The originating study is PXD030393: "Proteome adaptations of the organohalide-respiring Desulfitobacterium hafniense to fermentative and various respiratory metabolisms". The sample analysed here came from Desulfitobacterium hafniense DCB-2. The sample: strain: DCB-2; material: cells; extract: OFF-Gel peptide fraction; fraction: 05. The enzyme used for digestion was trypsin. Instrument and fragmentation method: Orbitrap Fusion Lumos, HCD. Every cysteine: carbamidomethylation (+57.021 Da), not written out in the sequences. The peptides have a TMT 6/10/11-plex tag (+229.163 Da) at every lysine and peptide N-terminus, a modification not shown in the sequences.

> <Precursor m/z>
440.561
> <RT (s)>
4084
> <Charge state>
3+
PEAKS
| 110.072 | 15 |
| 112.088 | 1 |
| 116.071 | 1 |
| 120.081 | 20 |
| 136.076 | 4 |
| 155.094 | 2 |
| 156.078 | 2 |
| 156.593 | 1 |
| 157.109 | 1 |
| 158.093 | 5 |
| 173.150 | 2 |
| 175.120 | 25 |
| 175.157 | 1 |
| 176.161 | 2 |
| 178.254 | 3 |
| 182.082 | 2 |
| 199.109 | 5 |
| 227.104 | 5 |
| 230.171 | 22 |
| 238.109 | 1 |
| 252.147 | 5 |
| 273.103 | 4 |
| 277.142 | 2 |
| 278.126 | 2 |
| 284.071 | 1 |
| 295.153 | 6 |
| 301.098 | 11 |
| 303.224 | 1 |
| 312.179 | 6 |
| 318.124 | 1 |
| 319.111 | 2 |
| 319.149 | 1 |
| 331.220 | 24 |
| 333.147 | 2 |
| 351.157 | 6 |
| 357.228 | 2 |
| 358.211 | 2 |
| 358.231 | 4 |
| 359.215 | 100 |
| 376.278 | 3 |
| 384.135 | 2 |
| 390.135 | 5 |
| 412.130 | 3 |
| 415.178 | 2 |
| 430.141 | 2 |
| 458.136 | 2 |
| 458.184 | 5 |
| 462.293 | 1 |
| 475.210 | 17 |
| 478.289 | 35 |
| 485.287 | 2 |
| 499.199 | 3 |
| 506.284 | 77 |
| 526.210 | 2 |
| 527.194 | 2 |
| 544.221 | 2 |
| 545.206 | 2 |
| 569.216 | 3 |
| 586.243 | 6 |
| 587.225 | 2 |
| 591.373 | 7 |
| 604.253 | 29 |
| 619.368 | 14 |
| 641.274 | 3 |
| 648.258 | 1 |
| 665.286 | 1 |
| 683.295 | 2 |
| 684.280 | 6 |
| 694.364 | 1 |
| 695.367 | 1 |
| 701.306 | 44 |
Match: EFLPEM(+31.99)HR (probable, 90%)
Modifications: dioxidation on M6; Chemical formula: C55[13C]4H91N14[15N]O17S; Theoretical neutral mass: 1318.6543 Da; Share of listed intensity explained: 87%; Bonds covered: 7 of 7; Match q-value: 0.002; From protein: Oligopeptidase F (Dhaf_3050, B8G012); Protein positions: 280-287; Species: Desulfitobacterium hafniense; Order not fixed by the main ion series: none
Peak assignments:
b1 359.215
b2 506.284
y5 701.306
a2 478.289
y4 604.253
y1 175.120
a1 331.220
tag ion 230.171
imm(F) 120.081
y3 475.210
imm(H) 110.072
b3 619.368
int. M(+31.99)H 301.098
a3 591.373
y5-NH3 684.280
y2-NH3 295.153
y2 312.179
y5++ 351.157
y4-H2O 586.243
int. PE-CO 199.109
int. PEM(+31.99) 390.135
y1-NH3 158.093
int. PE 227.104
y3-NH3 458.184
int. M(+31.99)H-CO 273.103
int. EM(+31.99)H-H2O 412.130
int. EM(+31.99)H 430.141
y5-H2O 683.295
int. PEM(+31.99)H 527.194
int. FLP 358.211
y4-NH3 587.225
y3++ 238.109
y2++ 156.593
imm(R-NH3) 112.088
y1-H2O 157.109